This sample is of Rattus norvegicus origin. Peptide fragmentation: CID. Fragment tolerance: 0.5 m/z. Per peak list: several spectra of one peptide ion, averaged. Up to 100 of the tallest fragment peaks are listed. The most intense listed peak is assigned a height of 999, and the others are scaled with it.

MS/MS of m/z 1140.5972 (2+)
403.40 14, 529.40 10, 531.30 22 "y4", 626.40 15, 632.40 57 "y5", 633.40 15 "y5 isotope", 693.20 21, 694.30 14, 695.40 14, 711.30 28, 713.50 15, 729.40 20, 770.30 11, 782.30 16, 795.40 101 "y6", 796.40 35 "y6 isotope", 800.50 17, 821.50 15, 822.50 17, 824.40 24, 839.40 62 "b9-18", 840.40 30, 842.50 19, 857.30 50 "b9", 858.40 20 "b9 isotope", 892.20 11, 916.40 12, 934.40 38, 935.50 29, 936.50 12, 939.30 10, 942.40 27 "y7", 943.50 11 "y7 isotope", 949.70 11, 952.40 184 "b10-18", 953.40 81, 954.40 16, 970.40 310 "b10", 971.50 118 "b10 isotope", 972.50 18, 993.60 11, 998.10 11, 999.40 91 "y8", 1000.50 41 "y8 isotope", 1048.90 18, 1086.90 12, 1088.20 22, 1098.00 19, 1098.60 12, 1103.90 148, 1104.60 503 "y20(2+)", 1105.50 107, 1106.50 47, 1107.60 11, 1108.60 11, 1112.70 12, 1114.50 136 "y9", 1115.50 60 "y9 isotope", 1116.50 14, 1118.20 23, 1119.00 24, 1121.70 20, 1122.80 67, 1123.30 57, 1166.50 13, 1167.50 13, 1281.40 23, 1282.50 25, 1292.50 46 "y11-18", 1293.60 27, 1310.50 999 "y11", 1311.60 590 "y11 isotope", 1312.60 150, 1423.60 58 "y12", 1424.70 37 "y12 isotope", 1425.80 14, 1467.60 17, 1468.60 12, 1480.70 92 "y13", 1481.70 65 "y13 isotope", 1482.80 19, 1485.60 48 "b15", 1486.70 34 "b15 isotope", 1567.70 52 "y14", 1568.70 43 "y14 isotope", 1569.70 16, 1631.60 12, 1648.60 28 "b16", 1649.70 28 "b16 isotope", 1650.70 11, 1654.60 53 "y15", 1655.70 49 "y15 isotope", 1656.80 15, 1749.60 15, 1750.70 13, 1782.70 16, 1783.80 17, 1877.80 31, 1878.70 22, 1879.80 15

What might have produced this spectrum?
* AITVLQSSGLPVDGFYTQEVR (prob. 0.99)

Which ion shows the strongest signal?
At m/z 1310.50 the ion is y11, which denotes the last 11 residues (PVDGFYTQEVR), charge 1+.

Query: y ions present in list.
y4, y5, y6, y7, y8, y9, y11, y12, y13, y14, y15 and y20.